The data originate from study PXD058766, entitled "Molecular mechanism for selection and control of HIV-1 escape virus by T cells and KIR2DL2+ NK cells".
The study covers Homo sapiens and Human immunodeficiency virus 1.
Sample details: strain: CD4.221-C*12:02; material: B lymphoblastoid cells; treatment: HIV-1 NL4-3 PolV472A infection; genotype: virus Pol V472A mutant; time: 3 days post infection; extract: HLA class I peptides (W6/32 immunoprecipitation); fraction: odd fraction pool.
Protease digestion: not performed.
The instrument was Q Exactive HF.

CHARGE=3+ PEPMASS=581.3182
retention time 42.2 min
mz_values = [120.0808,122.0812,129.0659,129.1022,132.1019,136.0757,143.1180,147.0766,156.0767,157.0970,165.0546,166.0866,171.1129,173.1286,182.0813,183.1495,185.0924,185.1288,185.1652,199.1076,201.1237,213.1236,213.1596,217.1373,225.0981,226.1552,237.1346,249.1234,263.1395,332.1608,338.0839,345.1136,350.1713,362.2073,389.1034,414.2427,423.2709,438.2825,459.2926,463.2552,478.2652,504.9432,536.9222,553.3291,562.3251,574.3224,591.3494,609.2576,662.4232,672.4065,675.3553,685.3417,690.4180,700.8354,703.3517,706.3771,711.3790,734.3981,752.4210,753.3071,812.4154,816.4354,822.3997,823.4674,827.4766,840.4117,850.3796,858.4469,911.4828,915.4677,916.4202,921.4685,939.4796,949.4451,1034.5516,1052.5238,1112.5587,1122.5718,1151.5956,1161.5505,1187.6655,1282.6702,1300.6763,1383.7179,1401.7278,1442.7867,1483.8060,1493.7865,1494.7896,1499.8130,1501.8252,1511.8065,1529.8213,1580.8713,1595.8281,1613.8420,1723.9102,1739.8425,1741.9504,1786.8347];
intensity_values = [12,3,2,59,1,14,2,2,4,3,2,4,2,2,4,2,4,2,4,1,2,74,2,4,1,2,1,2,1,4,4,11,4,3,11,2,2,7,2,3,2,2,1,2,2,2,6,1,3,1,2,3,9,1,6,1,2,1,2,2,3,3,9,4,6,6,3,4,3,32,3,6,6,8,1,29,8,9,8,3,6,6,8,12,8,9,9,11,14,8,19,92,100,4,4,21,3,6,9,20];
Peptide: KTTFIVHGFRPTGSPP [99%]
Modified residues: none | Elemental formula: C81H124N22O21 | Monoisotopic mass: 1740.9311 Da | Precursor error: +0.9 ppm | Explained intensity: 58% | Cleavages seen: 11 of 15 | Source protein: Lipase member H (LIPH, Q8WWY8) | Residues: 70-85 | Neutral mass: 1740.933 Da
Peak identities:
ion	m/z
b14	1529.8213
b14-H2O	1511.8065
y2	213.1236
y9	915.4677
y10	1052.5238
y15	1613.8420
a14	1501.8252
y14-H2O	1494.7896
imm(F)	120.0808
b6	690.4180
b13	1442.7867
y11	1151.5956
b5	591.3494
b7	827.4766
b10	1187.6655
int(SP)	185.0924
y15-H2O	1595.8281
int(TTF-H2O)	332.1608
y8	858.4469
int(IV-CO)	185.1652
int(TTF)	350.1713
int(TFI)	362.2073
b3-H2O^2+	157.0970
int(TTFI)	463.2552
a6	662.4232
int(TF)	249.1234
int(PT-CO)	171.1129
int(IV)	213.1596
b5-NH3	574.3224
b4	478.2652
y7	711.3790
b7^2+	414.2427
y13^2+	706.3771
int(PT)	199.1076
b6-H2O	672.4065
int(VH)	237.1346